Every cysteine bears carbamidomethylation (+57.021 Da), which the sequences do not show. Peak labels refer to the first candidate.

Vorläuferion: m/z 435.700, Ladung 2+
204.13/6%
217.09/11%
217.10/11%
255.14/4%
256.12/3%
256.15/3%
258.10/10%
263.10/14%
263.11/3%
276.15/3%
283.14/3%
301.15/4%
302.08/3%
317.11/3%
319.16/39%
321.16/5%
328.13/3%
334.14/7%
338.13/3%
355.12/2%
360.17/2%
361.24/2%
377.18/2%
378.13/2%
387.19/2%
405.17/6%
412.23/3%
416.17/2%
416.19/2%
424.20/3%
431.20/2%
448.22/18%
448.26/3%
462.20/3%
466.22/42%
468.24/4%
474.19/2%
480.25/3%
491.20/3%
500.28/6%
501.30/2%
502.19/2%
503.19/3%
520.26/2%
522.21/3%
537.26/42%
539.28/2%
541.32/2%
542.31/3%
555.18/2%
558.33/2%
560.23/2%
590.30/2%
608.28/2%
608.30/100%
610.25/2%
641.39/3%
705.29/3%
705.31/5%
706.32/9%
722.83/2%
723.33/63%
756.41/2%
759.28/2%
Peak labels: [(204.13, "y2"), (319.16, "y3"), (466.22, "y4"), (537.26, "y5"), (608.30, "y6"), (723.33, "y7"), (263.10, "b2"), (334.14, "b3"), (405.17, "b4"), (301.15, "y3-H2O"), (448.22, "y4-H2O"), (590.30, "y6-H2O"), (705.31, "y7-H2O"), (377.18, "a4")]
Peptide: FDAAFDGK
ID confidence: 99%
Modifications: none
Formula: C40H55N9O13
Bond coverage: 6 of 7
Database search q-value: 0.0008
Protein's organism: Caulobacter vibrioides
Order not shown by the fragments: G7-K8

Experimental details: Sampled organism(s): Caulobacter vibrioides NA1000. Sample conditions: strain: NA1000; medium: PYE. Enzyme: trypsin. The instrument was timsTOF Pro.